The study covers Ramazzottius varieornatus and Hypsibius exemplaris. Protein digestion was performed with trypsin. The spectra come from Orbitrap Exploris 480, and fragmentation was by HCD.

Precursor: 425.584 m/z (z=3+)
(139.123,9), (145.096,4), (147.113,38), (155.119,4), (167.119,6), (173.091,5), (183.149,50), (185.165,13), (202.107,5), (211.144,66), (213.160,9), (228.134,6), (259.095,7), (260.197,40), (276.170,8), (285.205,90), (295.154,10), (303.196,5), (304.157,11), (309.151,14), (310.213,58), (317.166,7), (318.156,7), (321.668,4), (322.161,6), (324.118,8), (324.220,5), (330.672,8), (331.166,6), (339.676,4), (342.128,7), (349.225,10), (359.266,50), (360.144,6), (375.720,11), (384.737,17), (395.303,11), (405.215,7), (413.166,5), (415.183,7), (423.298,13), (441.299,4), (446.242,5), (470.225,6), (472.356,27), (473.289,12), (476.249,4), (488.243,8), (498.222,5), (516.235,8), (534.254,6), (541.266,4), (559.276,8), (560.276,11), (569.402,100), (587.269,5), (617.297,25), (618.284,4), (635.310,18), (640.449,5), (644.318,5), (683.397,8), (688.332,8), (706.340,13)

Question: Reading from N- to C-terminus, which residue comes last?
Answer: K, lysine.

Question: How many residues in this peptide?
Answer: 11 residues.

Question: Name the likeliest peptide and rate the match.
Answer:
1) FKEETAPIVLK, probability 0.99

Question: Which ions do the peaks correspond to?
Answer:
| m/z | ion |
|---|---|
| 569.402 | y5 |
| 285.205 | y5²⁺ |
| 211.144 | int PI |
| 310.213 | int PIV |
| 359.266 | y3 |
| 183.149 | int PI-CO |
| 260.197 | y2 |
| 147.113 | y1 |
| 472.356 | y4 |
| 617.297 | b5-H2O |
| 635.310 | b5 |
| 309.151 | b5-H2O²⁺ |
| 423.298 | int PIVL |
| 706.340 | b6 |
| 185.165 | int IV-CO |
| 213.160 | int IV |
| 276.170 | b2 |
| 688.332 | b6-H2O |
| 405.215 | b3 |
| 318.156 | b5²⁺ |
| 259.095 | int EE |
| 534.254 | b4 |
| 173.091 | int TA |
| 618.284 | b5-NH3 |

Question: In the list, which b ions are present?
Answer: b2, b3, b4, b5 and b6.

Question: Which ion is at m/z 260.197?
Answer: The peak at m/z 260.197 belongs to y2, i.e. the last 2 residues (LK), charge 1+.

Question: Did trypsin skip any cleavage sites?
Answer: 1 missed: after K2.